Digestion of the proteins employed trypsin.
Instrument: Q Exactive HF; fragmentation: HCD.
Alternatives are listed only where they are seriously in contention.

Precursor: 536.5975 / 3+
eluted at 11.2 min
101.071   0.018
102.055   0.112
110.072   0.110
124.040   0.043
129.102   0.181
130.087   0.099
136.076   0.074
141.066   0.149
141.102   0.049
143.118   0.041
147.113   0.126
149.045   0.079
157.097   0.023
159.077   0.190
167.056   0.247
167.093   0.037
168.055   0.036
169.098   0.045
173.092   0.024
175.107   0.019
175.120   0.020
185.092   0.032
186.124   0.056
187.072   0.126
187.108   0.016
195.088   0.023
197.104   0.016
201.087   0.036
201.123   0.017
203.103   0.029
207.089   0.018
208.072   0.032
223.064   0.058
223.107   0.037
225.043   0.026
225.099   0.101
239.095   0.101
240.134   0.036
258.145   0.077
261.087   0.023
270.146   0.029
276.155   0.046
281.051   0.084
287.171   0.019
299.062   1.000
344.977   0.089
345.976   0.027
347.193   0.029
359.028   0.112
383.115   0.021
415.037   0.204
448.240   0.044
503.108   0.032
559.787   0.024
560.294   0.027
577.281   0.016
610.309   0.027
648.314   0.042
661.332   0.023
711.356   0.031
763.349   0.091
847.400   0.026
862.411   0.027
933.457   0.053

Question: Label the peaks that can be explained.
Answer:
147.113 y1+
276.155 y2+
347.193 y3+
448.240 y4+
577.281 y5+
648.314 y6+
763.349 y7+
862.411 y8+
933.457 y9+
559.787 y10++
610.309 y11++
711.356 y13++
187.072 b2+
129.102 y1-H2O+
130.087 y1-NH3+
258.145 y2-H2O+
159.077 a2+
102.055 E immonium
560.294 y10++ isotope

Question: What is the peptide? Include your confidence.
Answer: GETTTK[Carbamidomethyl]AVDAETAEK [very likely]

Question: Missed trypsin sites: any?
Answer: It has none.

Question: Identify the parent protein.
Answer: Immunoglobulin G-binding protein G (spg, P06654, Streptococcus sp.), residues 310 to 324.